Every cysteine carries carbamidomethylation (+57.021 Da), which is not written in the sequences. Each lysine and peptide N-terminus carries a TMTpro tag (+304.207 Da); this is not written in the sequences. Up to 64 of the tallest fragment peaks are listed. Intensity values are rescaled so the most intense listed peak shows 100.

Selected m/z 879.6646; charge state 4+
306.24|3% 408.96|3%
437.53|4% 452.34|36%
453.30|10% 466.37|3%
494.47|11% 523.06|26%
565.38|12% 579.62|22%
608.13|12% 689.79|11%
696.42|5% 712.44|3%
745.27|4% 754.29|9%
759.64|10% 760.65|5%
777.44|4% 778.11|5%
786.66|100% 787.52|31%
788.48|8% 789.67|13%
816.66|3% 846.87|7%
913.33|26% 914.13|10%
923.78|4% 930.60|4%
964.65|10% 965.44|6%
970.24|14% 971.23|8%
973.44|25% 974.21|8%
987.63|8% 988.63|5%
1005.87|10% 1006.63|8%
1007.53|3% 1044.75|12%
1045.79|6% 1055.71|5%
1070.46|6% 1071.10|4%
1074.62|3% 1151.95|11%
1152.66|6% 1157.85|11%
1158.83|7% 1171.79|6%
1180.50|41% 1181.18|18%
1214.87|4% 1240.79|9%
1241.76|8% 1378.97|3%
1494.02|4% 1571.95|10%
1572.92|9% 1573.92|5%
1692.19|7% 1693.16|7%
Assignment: FPPLGGGGGIGYEANPGVPPATM[+15.9949]SGSMMGSDMR
Confidence: 0.90
Modifications: oxidation on M23
Molecular formula: C144[13C]7H236N38[15N]2O48S4
Bonds covered: 16 of 32
From protein: Splicing factor, proline- and glutamine-rich (SFPQ, P23246)
Residues: 631-663
Precursor neutral mass: 3514.629 Da
Annotated peaks:
y2 306.24
b1 452.34
b1 isotope 453.30
b8²⁺ 494.47
b9²⁺ 523.06
y5 565.38
b10²⁺ 579.62
b11²⁺ 608.13
y6 696.42
b13²⁺ 754.29
b4 759.64
b4 isotope 760.65
y15²⁺ 786.66
b14²⁺ 789.67
b5 816.66
y18²⁺ 913.33
b17²⁺ 923.78
b7 930.60
y19²⁺ 970.24
b18²⁺ 973.44
b8 987.63
b8 isotope 988.63
y20²⁺ 1005.87
b9 1044.75
b9 isotope 1045.79
y22²⁺ 1151.95
b10 1157.85
b10 isotope 1158.83
b11 1214.87
y15 1571.95
y15 isotope 1572.92

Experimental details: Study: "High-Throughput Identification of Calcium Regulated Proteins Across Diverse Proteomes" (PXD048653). Organism of origin: Homo sapiens. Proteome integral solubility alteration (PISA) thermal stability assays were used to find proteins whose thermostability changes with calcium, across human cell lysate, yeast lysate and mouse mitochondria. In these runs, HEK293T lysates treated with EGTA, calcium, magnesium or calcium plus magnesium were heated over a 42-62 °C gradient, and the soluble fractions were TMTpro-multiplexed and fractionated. Sample conditions: strain: HEK293T; material: cell lysate, soluble fraction after heating; treatment: thermal gradient 42-62 °C (PISA). Enzyme used for proteolysis: trypsin. Instrument used: Orbitrap Eclipse. Fragmentation used: CID. The fragment scans are low resolution (about ±0.5 m/z).